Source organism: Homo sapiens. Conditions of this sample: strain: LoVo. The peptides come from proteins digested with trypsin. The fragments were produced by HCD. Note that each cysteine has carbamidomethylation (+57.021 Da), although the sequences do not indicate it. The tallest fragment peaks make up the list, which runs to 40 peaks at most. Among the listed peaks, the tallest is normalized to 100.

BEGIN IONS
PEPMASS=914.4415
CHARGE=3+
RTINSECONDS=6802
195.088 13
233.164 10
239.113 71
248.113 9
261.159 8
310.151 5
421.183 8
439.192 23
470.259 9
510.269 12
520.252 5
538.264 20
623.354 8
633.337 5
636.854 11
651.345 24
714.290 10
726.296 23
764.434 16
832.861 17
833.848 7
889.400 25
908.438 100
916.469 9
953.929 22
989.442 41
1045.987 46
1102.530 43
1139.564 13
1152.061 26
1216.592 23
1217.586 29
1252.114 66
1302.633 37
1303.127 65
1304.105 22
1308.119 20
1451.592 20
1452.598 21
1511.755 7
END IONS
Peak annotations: y5 (714.29); y12 (1451.59); y12(2+) (726.30); y14(2+) (832.86); y15(2+) (889.40); y16(2+) (953.93); y17(2+) (989.44); y18(2+) (1045.99); y19(2+) (1102.53); y20(2+) (1152.06); y21(2+) (1216.59); y22(2+) (1252.11); y23(2+) (1302.63); b2 (239.11); b3 (310.15); b4 (439.19); b5 (538.26); b6 (651.35); b7 (764.43); b4-18 (421.18); b5-18 (520.25); b6-18 (633.34); b12-18(2+) (636.85); b22-18(2+) (1217.59); a5 (510.27); a6 (623.35); parent-18(3+) (908.44); y23(2+) 13C (1303.13); y12 13C (1452.60)
Candidates, best first:
1) HTAEVLLAEIGRPPGPEMEYCTDR (prob. 99%)
Chemical formula: C117H185N33O39S2
Explained intensity: 87%
Bond coverage: 12 of 23
Precursor neutral mass: 2740.303 Da
Residues whose order the peaks leave open: G11-R12, P13-E19, Y20-R24